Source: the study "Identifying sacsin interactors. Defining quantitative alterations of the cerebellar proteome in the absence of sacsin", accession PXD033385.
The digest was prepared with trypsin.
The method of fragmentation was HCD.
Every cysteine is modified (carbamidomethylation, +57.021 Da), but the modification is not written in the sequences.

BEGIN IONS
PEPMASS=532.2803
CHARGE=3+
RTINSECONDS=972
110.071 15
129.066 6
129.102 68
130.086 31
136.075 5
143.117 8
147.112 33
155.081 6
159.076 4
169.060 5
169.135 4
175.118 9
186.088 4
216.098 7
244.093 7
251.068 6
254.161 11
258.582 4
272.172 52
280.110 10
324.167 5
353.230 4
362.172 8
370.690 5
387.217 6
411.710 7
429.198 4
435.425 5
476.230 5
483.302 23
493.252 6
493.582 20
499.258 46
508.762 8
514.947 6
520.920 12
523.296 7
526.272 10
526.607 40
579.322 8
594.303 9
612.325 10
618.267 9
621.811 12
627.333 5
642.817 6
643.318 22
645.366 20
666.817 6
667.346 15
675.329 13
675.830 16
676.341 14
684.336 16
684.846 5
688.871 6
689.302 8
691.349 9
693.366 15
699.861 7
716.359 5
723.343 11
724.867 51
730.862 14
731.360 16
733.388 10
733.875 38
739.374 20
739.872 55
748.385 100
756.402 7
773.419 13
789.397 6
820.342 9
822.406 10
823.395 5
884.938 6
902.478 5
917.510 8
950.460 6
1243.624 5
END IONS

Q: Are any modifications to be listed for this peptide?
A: No, nothing to report.

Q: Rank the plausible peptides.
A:
* VPRPENEQLRNDK (0.99)

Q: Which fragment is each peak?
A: 147.11 = y1 | 645.37 = y5 | 773.42 = y6 | 387.22 = y6²⁺ | 902.48 = y7 | 508.76 = y8²⁺ | 621.81 = y10²⁺ | 699.86 = y11²⁺ | 748.39 = y12²⁺ | 499.26 = y12³⁺ | 353.23 = b3 | 579.32 = b5 | 693.37 = b6 | 822.41 = b7 | 411.71 = b7²⁺ | 950.46 = b8 | 667.35 = b11²⁺ | 724.87 = b12²⁺ | 129.10 = y1-H2O | 130.09 = y1-NH3 | 756.40 = y6-NH3 | 691.35 = y11-NH3²⁺ | 739.37 = y12-H2O²⁺ | 739.87 = y12-NH3²⁺ | 676.34 = b6-NH3 | 716.36 = b12-NH3²⁺ | 169.14 = a2 | 526.27 = p-H2O³⁺ | 526.61 = p-NH3³⁺ | 216.10 = int. EN-CO | 244.09 = int. EN | 254.16 = int. PR | 594.30 = int. PRPEN | 723.34 = int. PRPENE